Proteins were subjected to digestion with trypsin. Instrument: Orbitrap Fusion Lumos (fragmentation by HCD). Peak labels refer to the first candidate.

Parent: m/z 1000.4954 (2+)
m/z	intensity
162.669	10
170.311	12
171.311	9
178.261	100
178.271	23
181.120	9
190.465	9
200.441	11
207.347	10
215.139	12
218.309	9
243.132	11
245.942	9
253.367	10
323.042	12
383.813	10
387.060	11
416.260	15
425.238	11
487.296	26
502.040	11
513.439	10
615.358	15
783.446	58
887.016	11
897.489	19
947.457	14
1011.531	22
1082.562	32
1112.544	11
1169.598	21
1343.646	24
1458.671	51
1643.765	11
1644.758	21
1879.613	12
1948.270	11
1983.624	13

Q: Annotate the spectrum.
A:
ion	m/z
y3 +QLR	416.260
y4 +A	487.296
y5 +Q	615.358
y7 +PA	783.446
y8 +N	897.489
y9 +N	1011.531
y10 +A	1082.562
y11 +S	1169.598
y12 +C[Propionamide]	1343.646
y13 +D	1458.671
y15 +SV	1644.758
b2 +EI	243.132
b4-H2O	425.238
a2	215.139

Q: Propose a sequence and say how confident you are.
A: EILSVDC[Propionamide]SANNPAQAQLR [probable]

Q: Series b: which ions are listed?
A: b2.

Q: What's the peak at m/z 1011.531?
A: Identity of m/z 1011.531: y9 - the last 9 residues (NNPAQAQLR), charge 1+.

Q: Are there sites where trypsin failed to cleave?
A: No site was missed.